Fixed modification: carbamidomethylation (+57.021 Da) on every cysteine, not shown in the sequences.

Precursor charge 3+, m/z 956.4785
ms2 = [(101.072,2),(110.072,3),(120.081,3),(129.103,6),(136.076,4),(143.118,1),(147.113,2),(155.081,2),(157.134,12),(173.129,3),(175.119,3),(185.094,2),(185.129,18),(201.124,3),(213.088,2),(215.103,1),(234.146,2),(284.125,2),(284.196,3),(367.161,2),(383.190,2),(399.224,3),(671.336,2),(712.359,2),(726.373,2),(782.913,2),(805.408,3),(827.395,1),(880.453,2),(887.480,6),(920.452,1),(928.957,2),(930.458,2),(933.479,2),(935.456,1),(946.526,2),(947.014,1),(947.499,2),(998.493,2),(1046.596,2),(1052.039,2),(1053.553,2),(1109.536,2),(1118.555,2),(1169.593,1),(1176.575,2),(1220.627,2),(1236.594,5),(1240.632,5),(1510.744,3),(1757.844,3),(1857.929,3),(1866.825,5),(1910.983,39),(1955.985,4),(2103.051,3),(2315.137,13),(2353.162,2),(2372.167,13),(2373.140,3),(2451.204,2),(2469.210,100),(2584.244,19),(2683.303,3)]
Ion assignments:
y1+	147.11
y2+	234.15
y8+	805.41
y10+	1046.60
y16+	1757.84
y17++	928.96
y18+	1955.99
y19+	2103.05
y19++	1052.04
y20++	1109.54
y21+	2315.14
y22+	2372.17
y23+	2469.21
y24+	2584.24
y25+	2683.30
b2+	185.13
b3+	284.20
b4+	399.22
y1-H2O+	129.10
y17-NH3++	920.45
y23-H2O+	2451.20
a2+	157.13
PG internal	155.08
DP-CO internal	185.09
DP internal	213.09
VD internal	215.10
DPGP internal	367.16
imm H	110.07
imm F	120.08
Suggested sequence: ALVDPGPDFVVCDEGHILKNEASAVSK
Match probability: 0.99
Modifications: only the fixed ones
Elemental formula: C125H199N33O42S
Precursor mass error: -1.2 ppm
Intensity explained: 66%
Bond coverage: 14 of 26
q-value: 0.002
Order not fixed by the main ion series: A1-L2, C12-I17, L18-K19, N20-V25

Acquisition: The sample material stems from Gallus gallus. Digestion: trypsin. Tandem mass spectra were obtained on LTQ Orbitrap Velos.